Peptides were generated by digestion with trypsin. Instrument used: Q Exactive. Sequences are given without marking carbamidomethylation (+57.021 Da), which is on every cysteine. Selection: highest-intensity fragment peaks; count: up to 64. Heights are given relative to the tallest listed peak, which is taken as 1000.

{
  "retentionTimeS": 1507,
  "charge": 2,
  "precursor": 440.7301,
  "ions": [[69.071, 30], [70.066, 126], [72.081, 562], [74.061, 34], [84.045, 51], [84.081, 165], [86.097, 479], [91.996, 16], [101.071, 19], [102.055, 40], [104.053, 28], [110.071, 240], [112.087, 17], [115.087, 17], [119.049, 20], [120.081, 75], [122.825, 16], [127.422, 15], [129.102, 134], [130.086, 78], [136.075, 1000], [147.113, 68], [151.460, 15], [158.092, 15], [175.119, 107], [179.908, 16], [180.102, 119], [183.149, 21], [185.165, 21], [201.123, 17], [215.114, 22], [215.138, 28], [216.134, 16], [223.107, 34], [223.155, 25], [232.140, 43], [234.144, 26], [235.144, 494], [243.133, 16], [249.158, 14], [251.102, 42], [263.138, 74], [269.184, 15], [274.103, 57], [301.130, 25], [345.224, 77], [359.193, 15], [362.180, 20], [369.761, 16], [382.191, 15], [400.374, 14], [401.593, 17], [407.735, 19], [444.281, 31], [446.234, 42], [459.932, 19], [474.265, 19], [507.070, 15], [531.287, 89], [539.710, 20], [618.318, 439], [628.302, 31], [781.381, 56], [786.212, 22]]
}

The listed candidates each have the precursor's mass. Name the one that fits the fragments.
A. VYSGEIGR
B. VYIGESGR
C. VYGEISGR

VYSGEIGR, listed as A. Count the b and y ions that match: 8 for A, 5 for B and 5 for C.

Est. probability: 0.99
Fragment assignments: 72.081: immonium V; 84.045: immonium E-H2O; 86.097: immonium L/I; 102.055: immonium E; 112.087: immonium R-NH3; 136.075: immonium Y; 158.092: y1-NH3+; 175.119: y1+; 215.114: y2-NH3+; 215.138: int. EI-CO; 223.107: int. YS-CO; 232.140: y2+; 235.144: a2+; 243.133: int. EI; 251.102: int. YS; 263.138: b2+; 274.103: int. SGE; 345.224: y3+; 382.191: y7-H2O++; 474.265: y4+; 531.287: y5+; 618.318: y6+; 781.381: y7+